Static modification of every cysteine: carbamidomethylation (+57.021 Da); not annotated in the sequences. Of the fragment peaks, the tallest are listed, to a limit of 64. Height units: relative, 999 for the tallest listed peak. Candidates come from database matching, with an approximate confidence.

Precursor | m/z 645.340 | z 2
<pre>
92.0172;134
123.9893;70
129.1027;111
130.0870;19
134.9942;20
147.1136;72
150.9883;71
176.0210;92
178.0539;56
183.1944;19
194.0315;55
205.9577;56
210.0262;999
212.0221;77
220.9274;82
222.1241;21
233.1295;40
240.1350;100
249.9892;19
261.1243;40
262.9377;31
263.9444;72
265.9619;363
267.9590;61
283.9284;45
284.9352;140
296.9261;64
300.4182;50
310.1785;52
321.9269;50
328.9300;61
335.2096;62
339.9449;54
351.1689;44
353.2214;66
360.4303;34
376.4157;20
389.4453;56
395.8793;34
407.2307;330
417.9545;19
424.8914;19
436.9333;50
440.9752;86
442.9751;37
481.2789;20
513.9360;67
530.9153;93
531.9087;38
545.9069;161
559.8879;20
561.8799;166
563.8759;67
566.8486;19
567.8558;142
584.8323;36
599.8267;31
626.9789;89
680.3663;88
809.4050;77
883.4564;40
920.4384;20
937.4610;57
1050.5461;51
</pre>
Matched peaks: 147.11 = y1; 310.18 = y2; 407.23 = y3; 680.37 = y6; 809.41 = y7; 937.46 = y8; 1050.55 = y9; 240.14 = b2; 353.22 = b3; 481.28 = b4; 883.46 = b8; 129.10 = y1-H2O; 130.09 = y1-NH3; 920.44 = y8-NH3; 222.12 = b2-H2O; 335.21 = b3-H2O
Possible sequences: {"(pyro)-QKLQESSVPYK": 0.99}
PTMs: cyclisation to pyroglutamate on the N-terminus | Molecular formula: C58H92N14O19 | Monoisotopic mass: 1288.6663 Da | Neutral mass: 1288.665 Da | Order not fixed by the main ion series: Q1-K2, S6-V8

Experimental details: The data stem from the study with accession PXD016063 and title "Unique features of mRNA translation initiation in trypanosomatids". The study's record names Leishmania tarentolae and Trypanosoma cruzi strain CL Brener. Protein digestion was performed with trypsin. Which instrument? Q Exactive.